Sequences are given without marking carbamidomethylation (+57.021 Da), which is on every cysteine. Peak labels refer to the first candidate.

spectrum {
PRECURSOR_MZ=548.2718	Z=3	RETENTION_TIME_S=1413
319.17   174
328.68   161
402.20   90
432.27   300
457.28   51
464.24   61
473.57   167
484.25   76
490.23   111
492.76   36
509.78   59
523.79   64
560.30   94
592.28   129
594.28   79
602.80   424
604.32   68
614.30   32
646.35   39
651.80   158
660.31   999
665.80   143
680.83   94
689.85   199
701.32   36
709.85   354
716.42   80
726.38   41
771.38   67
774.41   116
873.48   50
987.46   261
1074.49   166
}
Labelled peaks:
y6++: 328.68
y7 +D: 771.38
y8++ +R: 464.24
y10++ +NY: 602.80
y11++ +D: 660.31
y12++ +V: 709.85
y12+++: 473.57
b8: 987.46
b9 +S: 1074.49
y10-NH3++: 594.28
y11-NH3++: 651.80
Peptide matches:
#1 [Gln->pyro-Glu]-QLVDNYRDSHLGSR [99%]
Modified residues: cyclisation to pyroglutamate on the N-terminus | Molecular formula: C69H107N23O24 | Monoisotopic mass: 1641.7859 Da | Explained intensity: 58% | Backbone bonds with an ion: 7 of 13 | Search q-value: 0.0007

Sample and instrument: This sample is of Arabidopsis thaliana origin. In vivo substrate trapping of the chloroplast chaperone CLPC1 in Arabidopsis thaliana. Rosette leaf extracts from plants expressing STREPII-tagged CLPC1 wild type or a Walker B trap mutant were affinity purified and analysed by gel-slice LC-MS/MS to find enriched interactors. Experimental condition: material: rosette leaf, StrepTactin affinity eluate. Proteins were subjected to digestion with trypsin. Instrument | Q Exactive.